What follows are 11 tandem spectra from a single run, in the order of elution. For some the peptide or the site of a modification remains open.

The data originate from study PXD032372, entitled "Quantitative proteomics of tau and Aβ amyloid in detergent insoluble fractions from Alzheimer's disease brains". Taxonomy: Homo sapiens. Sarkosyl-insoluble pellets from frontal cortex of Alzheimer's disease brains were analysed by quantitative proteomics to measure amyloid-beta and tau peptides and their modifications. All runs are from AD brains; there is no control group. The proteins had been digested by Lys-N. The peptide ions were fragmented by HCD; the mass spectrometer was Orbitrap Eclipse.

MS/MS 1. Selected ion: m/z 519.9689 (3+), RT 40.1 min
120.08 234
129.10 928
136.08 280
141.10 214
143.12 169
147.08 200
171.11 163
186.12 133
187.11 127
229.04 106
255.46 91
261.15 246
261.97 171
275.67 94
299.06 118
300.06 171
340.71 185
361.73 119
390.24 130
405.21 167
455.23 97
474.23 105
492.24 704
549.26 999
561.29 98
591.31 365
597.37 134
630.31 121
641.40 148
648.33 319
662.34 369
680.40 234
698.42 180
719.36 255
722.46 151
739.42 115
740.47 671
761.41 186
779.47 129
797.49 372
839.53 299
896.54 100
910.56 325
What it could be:
1) GKVLQATVVAVGSGSKG | good
Fragment annotation:
120.08 234 none
129.10 928 none
136.08 280 none
141.10 214 none
143.12 169 none
147.08 200 none
171.11 163 none
186.12 133 b2
187.11 127 y2-NH3
229.04 106 none
255.46 91 none
261.15 246 none
261.97 171 none
275.67 94 none
299.06 118 none
300.06 171 none
340.71 185 b7-H2O^2
361.73 119 none
390.24 130 b8-H2O^2
405.21 167 none
455.23 97 none
474.23 105 y6-H2O
492.24 704 y6
549.26 999 none
561.29 98 none
591.31 365 y7
597.37 134 b6
630.31 121 none
641.40 148 none
648.33 319 none
662.34 369 y8
680.40 234 b7-H2O
698.42 180 b7
719.36 255 none
722.46 151 none
739.42 115 none
740.47 671 none
761.41 186 y9
779.47 129 b8-H2O
797.49 372 b8
839.53 299 none
896.54 100 none
910.56 325 none

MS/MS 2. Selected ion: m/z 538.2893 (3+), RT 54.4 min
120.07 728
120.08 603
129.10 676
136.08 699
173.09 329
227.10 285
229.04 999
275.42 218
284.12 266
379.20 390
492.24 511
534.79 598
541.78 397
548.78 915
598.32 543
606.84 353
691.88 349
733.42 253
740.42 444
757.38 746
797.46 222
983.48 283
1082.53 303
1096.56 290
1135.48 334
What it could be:
1) KRDIEDPEIVVQAT | good
Organism: Homo sapiens
Fragment annotation:
120.07 728 y1
120.08 603 none
129.10 676 none
136.08 699 none
173.09 329 y2-H2O
227.10 285 internal-PE
229.04 999 none
275.42 218 none
284.12 266 none
379.20 390 b6^2
492.24 511 b8^2
534.79 598 none
541.78 397 none
548.78 915 b9^2
598.32 543 b10^2
606.84 353 none
691.88 349 none
733.42 253 none
740.42 444 none
757.38 746 b6
797.46 222 none
983.48 283 b8
1082.53 303 y10-H2O
1096.56 290 b9
1135.48 334 none

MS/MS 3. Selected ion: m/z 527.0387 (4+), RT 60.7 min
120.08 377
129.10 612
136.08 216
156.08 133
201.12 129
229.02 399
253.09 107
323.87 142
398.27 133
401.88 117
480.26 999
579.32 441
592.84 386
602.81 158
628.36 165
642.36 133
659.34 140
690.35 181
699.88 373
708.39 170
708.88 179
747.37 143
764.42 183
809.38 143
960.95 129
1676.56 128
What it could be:
1) KLVGLTGTREEVDQVARAY | good
Organism: Homo sapiens
Fragment annotation:
120.08 377 none
129.10 612 none
136.08 216 Y immonium
156.08 133 none
201.12 129 none
229.02 399 none
253.09 107 none
323.87 142 none
398.27 133 b4
401.88 117 none
480.26 999 y4
579.32 441 y5
592.84 386 b11^2
602.81 158 none
628.36 165 none
642.36 133 b12^2
659.34 140 y11-H2O^2
690.35 181 y6-NH3
699.88 373 b13^2
708.39 170 none
708.88 179 none
747.37 143 y13^2
764.42 183 none
809.38 143 none
960.95 129 none
1676.56 128 none

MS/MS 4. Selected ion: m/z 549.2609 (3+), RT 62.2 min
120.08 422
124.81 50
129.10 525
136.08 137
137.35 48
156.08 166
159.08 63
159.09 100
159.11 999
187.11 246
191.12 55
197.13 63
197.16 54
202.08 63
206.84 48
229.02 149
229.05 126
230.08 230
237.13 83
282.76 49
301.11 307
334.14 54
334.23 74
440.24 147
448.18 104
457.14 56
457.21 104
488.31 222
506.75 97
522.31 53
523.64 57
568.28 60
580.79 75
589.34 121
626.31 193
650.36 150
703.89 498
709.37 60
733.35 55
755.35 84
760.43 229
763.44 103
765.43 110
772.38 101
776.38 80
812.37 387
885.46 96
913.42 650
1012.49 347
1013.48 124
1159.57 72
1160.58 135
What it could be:
1) SVNDAFVTGEWGRAH | firm
Organism: Homo sapiens
Fragment annotation:
120.08 422 F immonium
124.81 50 none
129.10 525 none
136.08 137 none
137.35 48 none
156.08 166 y1
159.08 63 internal-TG
159.09 100 none
159.11 999 a2
187.11 246 b2
191.12 55 none
197.13 63 none
197.16 54 none
202.08 63 internal-ND-CO
206.84 48 none
229.02 149 none
229.05 126 none
230.08 230 internal-ND
237.13 83 none
282.76 49 none
301.11 307 internal-NDA
334.14 54 internal-DAF
334.23 74 none
440.24 147 y4
448.18 104 internal-NDAF
457.14 56 none
457.21 104 y8^2
488.31 222 none
506.75 97 y9^2
522.31 53 none
523.64 57 none
568.28 60 none
580.79 75 none
589.34 121 none
626.31 193 y5
650.36 150 none
703.89 498 none
709.37 60 none
733.35 55 b7
755.35 84 y6
760.43 229 none
763.44 103 none
765.43 110 none
772.38 101 none
776.38 80 none
812.37 387 y7
885.46 96 none
913.42 650 y8
1012.49 347 y9
1013.48 124 none
1159.57 72 y10
1160.58 135 none

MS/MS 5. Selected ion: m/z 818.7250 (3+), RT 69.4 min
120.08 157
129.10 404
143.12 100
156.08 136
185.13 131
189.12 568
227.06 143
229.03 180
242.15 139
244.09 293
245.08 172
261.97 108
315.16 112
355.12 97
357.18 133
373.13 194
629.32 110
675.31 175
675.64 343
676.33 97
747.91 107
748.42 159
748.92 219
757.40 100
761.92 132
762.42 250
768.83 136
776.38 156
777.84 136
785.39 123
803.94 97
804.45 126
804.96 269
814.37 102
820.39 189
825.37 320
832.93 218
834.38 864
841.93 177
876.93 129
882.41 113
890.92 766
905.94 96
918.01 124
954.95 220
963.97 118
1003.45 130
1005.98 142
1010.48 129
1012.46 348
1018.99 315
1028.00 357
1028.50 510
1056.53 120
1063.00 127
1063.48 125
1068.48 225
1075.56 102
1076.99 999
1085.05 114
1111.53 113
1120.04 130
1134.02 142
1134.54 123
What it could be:
1) KADEGKKETS(+79.97)PESSLIQDEIAV | fair
2) KADEGKKET(+79.97)SPESSLIQDEIAV | speculative
3) KADEGKKETSPES(+79.97)SLIQDEIAV | speculative
4) KADEGKKETSPESS(+79.97)LIQDEIAV | speculative
Organism: Homo sapiens
Fragment annotation, assuming the first:
120.08 157 none
129.10 404 none
143.12 100 none
156.08 136 none
185.13 131 internal-IA
189.12 568 y2
227.06 143 internal-DE-H2O
229.03 180 none
242.15 139 internal-IQ
244.09 293 internal-QD
245.08 172 internal-DE
261.97 108 none
315.16 112 b3
355.12 97 internal-QDE-H2O
357.18 133 internal-IQD
373.13 194 internal-QDE
629.32 110 b6
675.31 175 none
675.64 343 none
676.33 97 none
747.91 107 none
748.42 159 none
748.92 219 none
757.40 100 none
761.92 132 none
762.42 250 none
768.83 136 b14-H2O^2
776.38 156 none
777.84 136 b14^2
785.39 123 b15-H3PO4^2
803.94 97 none
804.45 126 none
804.96 269 none
814.37 102 none
820.39 189 none
825.37 320 b15-H2O^2
832.93 218 none
834.38 864 b15^2
841.93 177 b16-H3PO4^2
876.93 129 none
882.41 113 b16-NH3^2
890.92 766 b16^2
905.94 96 none
918.01 124 none
954.95 220 b17^2
963.97 118 none
1003.45 130 b18-H2O^2
1005.98 142 y18^2
1010.48 129 none
1012.46 348 b18^2
1018.99 315 none
1028.00 357 b19-H3PO4^2
1028.50 510 b19-H3PO4^2 13C
1056.53 120 b10-H3PO4
1063.00 127 none
1063.48 125 none
1068.48 225 b19-NH3^2
1075.56 102 none
1076.99 999 b19^2
1085.05 114 none
1111.53 113 none
1120.04 130 b21-H3PO4^2
1134.02 142 none
1134.54 123 none

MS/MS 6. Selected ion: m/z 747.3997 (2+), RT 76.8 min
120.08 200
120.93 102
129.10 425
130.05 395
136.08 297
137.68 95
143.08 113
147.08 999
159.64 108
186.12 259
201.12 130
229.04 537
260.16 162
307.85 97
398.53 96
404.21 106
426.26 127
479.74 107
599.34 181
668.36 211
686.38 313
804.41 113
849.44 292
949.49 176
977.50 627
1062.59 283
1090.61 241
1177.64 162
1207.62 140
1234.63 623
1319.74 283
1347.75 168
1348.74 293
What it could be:
1) RLESLSYQLSGLQ | firm
Organism: Homo sapiens
Fragment annotation:
120.08 200 none
120.93 102 none
129.10 425 none
130.05 395 y1-NH3
136.08 297 Y immonium
137.68 95 none
143.08 113 none
147.08 999 y1
159.64 108 none
186.12 259 none
201.12 130 internal-SL
229.04 537 none
260.16 162 y2
307.85 97 none
398.53 96 none
404.21 106 y4
426.26 127 none
479.74 107 none
599.34 181 none
668.36 211 b6-H2O
686.38 313 b6
804.41 113 none
849.44 292 b7
949.49 176 none
977.50 627 b8
1062.59 283 a9
1090.61 241 b9
1177.64 162 b10
1207.62 140 none
1234.63 623 b11
1319.74 283 a12
1347.75 168 b12
1348.74 293 none

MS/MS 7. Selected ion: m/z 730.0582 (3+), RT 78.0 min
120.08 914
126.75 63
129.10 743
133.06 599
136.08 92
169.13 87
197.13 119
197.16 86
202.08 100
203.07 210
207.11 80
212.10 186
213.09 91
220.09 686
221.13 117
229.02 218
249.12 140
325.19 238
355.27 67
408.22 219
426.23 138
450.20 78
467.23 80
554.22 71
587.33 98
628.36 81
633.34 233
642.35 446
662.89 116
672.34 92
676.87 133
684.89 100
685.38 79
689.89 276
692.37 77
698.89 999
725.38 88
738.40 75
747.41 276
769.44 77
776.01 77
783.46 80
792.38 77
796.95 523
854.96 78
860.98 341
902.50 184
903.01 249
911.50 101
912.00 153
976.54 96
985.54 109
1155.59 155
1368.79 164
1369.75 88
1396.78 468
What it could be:
1) KLLEGEENRITIPVQTFSN | firm
Organism: Homo sapiens
Fragment annotation:
120.08 914 F immonium
126.75 63 none
129.10 743 none
133.06 599 y1
136.08 92 none
169.13 87 b3-H2O^2
197.13 119 internal-PV
197.16 86 none
202.08 100 y2-H2O
203.07 210 y2-NH3
207.11 80 none
212.10 186 none
213.09 91 none
220.09 686 y2
221.13 117 internal-TF-CO
229.02 218 none
249.12 140 internal-TF
325.19 238 internal-PVQ
355.27 67 b3
408.22 219 none
426.23 138 internal-PVQT
450.20 78 y4-H2O
467.23 80 none
554.22 71 none
587.33 98 none
628.36 81 none
633.34 233 b11-H2O^2
642.35 446 b11^2
662.89 116 none
672.34 92 none
676.87 133 none
684.89 100 none
685.38 79 none
689.89 276 b12-H2O^2
692.37 77 none
698.89 999 b12^2
725.38 88 none
738.40 75 b13-H2O^2
747.41 276 b13^2
769.44 77 none
776.01 77 none
783.46 80 none
792.38 77 y7
796.95 523 b14^2
854.96 78 none
860.98 341 b15^2
902.50 184 b16-H2O^2
903.01 249 b16-H2O^2 13C
911.50 101 b16^2
912.00 153 b16^2 13C
976.54 96 b17-NH3^2
985.54 109 none
1155.59 155 none
1368.79 164 none
1369.75 88 none
1396.78 468 b12

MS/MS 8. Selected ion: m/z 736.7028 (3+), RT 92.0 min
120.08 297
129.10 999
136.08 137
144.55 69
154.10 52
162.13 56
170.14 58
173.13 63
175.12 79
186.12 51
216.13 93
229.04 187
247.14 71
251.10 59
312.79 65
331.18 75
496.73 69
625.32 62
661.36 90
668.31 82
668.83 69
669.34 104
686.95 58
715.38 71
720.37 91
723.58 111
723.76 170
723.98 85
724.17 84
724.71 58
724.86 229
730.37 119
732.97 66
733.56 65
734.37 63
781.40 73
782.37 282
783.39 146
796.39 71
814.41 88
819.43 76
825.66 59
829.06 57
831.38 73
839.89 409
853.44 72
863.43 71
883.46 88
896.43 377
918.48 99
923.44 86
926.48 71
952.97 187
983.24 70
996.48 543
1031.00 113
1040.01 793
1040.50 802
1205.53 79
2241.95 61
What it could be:
1) KSSLLDDLLTESEDMAQRR with an M+1 precursor | firm
Organism: Homo sapiens
Fragment annotation:
120.08 297 none
129.10 999 none
136.08 137 none
144.55 69 none
154.10 52 none
162.13 56 none
170.14 58 none
173.13 63 none
175.12 79 y1
186.12 51 none
216.13 93 b2
229.04 187 none
247.14 71 none
251.10 59 none
312.79 65 none
331.18 75 y5^2
496.73 69 y8^2
625.32 62 none
661.36 90 y5
668.31 82 y11^2
668.83 69 none
669.34 104 none
686.95 58 none
715.38 71 none
720.37 91 none
723.58 111 none
723.76 170 none
723.98 85 none
724.17 84 none
724.71 58 none
724.86 229 y12^2
730.37 119 precursor-H2O^3
732.97 66 none
733.56 65 none
734.37 63 none
781.40 73 none
782.37 282 y13^2
783.39 146 none
796.39 71 none
814.41 88 none
819.43 76 none
825.66 59 none
829.06 57 none
831.38 73 y14-NH3^2
839.89 409 y14^2
853.44 72 none
863.43 71 none
883.46 88 none
896.43 377 y15^2
918.48 99 none
923.44 86 none
926.48 71 none
952.97 187 y16^2
983.24 70 none
996.48 543 y17^2
1031.00 113 y18-H2O^2
1040.01 793 y18^2
1040.50 802 none
1205.53 79 y10-NH3
2241.95 61 none

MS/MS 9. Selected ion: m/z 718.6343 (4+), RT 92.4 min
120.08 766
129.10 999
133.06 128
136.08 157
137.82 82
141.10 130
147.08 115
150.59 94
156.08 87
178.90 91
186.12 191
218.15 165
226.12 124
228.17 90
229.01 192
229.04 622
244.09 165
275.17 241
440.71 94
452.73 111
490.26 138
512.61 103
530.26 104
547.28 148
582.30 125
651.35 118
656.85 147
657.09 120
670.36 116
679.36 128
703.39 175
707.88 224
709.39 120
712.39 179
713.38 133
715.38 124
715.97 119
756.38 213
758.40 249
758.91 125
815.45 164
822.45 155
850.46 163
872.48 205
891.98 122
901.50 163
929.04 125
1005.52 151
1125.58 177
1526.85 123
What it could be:
1) KVDFPQDQLTALTGRIQE(+57.02)AGTEVVKA | speculative
2) KVDFPQDQLTALTGRIQEAGTEVVK(+57.02)A | speculative
3) KVDFPQDQLTALTGRIQEAGTE(+57.02)VVKA | speculative
Fragment annotation, assuming the first:
120.08 766 F immonium
129.10 999 none
133.06 128 none
136.08 157 none
137.82 82 none
141.10 130 none
147.08 115 none
150.59 94 none
156.08 87 none
178.90 91 none
186.12 191 none
218.15 165 y2
226.12 124 none
228.17 90 b2
229.01 192 none
229.04 622 none
244.09 165 none
275.17 241 none
440.71 94 none
452.73 111 none
490.26 138 b4
512.61 103 none
530.26 104 none
547.28 148 none
582.30 125 none
651.35 118 none
656.85 147 none
657.09 120 none
670.36 116 none
679.36 128 y12^2
703.39 175 y7
707.88 224 y13^2
709.39 120 none
712.39 179 none
713.38 133 none
715.38 124 b6
715.97 119 none
756.38 213 none
758.40 249 y14^2
758.91 125 none
815.45 164 none
822.45 155 none
850.46 163 y16^2
872.48 205 none
891.98 122 y17-H2O^2
901.50 163 none
929.04 125 none
1005.52 151 none
1125.58 177 none
1526.85 123 none

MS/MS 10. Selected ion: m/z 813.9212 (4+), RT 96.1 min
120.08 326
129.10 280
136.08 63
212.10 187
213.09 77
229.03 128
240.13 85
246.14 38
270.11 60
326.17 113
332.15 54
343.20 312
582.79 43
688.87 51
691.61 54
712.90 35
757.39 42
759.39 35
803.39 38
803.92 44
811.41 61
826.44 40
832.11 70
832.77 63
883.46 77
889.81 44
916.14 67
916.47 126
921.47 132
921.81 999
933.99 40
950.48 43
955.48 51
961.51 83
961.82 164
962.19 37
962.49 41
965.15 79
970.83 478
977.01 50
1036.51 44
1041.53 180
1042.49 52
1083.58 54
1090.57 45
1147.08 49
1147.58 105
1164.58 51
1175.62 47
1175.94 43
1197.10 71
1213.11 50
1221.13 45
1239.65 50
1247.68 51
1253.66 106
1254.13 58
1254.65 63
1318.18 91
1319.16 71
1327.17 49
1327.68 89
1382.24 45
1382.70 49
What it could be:
1) KELVN(+0.98)NLAEIYGRIEREHQISPGDFPNL | tentative
2) KELVNN(+0.98)LAEIYGRIEREHQISPGDFPNL | tentative
Organism: Homo sapiens
Fragment annotation, assuming the first:
120.08 326 F immonium
129.10 280 none
136.08 63 Y immonium
212.10 187 internal-PN
213.09 77 none
229.03 128 none
240.13 85 b2-H2O
246.14 38 y2
270.11 60 internal-PGD
326.17 113 y3-NH3
332.15 54 none
343.20 312 y3
582.79 43 none
688.87 51 none
691.61 54 none
712.90 35 none
757.39 42 none
759.39 35 none
803.39 38 none
803.92 44 none
811.41 61 none
826.44 40 none
832.11 70 b21^3
832.77 63 none
883.46 77 b23^3
889.81 44 none
916.14 67 none
916.47 126 none
921.47 132 none
921.81 999 b24^3
933.99 40 none
950.48 43 none
955.48 51 none
961.51 83 none
961.82 164 none
962.19 37 none
962.49 41 none
965.15 79 none
970.83 478 b25^3
977.01 50 none
1036.51 44 none
1041.53 180 none
1042.49 52 none
1083.58 54 b18^2
1090.57 45 none
1147.08 49 none
1147.58 105 b19^2
1164.58 51 none
1175.62 47 none
1175.94 43 none
1197.10 71 none
1213.11 50 none
1221.13 45 y21^2
1239.65 50 none
1247.68 51 b21^2
1253.66 106 none
1254.13 58 none
1254.65 63 none
1318.18 91 none
1319.16 71 none
1327.17 49 none
1327.68 89 b12-H2O
1382.24 45 none
1382.70 49 none

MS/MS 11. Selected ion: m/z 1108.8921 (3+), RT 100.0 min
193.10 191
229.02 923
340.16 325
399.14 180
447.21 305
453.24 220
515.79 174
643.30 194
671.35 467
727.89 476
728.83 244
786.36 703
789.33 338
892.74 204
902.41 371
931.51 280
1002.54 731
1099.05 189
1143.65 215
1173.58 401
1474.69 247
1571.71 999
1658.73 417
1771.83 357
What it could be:
1) KAAPYWITAPQNLVLSPGEDGTLIC(+57.02)RAN(+0.98)GNP | fair
2) KAAPYWITAPQNLVLSPGEDGTLIC(+57.02)RANGN(+0.98)P | speculative
Organism: Homo sapiens
Fragment annotation, assuming the first:
193.10 191 none
229.02 923 none
340.16 325 internal-PQN
399.14 180 none
447.21 305 none
453.24 220 internal-PQNL
515.79 174 none
643.30 194 none
671.35 467 b12^2
727.89 476 b13^2
728.83 244 y14-H2O^2
786.36 703 y15^2
789.33 338 y7
892.74 204 none
902.41 371 y8
931.51 280 b8
1002.54 731 b9
1099.05 189 none
1143.65 215 none
1173.58 401 y11
1474.69 247 none
1571.71 999 y15
1658.73 417 y16
1771.83 357 y17